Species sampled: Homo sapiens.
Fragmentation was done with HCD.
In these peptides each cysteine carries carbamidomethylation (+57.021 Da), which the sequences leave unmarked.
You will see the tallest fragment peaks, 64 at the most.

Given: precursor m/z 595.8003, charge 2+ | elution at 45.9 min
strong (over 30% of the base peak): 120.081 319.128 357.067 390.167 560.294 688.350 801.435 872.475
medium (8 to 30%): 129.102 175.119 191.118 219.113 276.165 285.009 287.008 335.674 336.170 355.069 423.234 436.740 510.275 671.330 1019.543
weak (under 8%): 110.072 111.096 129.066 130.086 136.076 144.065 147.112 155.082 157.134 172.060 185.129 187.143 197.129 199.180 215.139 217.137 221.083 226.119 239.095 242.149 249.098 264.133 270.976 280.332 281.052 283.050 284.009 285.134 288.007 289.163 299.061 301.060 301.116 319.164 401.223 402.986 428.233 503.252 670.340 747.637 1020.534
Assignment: [+42.0106]-EFALQHFTR (99%)
PTMs: acetylation on the N-terminus | Formula: C55H79N15O15 | Bond coverage: 8 of 8 | Protein: cAMP-dependent protein kinase type II-beta regulatory subunit (PRKAR2B, P31323) | Protein positions: 30-38 | Organism: Homo sapiens | Observed mass: 1189.586 Da | Residues the ladder does not order: none
Fragment assignments:
110.072 → imm(H)
120.081 → imm(F)
144.065 → a1
157.134 → AL-CO internal
172.060 → b1
175.119 → y1
185.129 → AL internal
191.118 → FA-CO internal
219.113 → FA internal
242.149 → LQ internal
276.165 → y2
285.134 → HF internal
301.116 → b2-H2O
319.128 → b2
335.674 → y5-H2O 2+
336.170 → y5-NH3 2+
390.167 → b3
401.223 → y6 2+
423.234 → y3
436.740 → y7 2+
503.252 → b4
510.275 → y8 2+
560.294 → y4
670.340 → y5-H2O
671.330 → y5-NH3
688.350 → y5
801.435 → y6
872.475 → y7
1019.543 → y8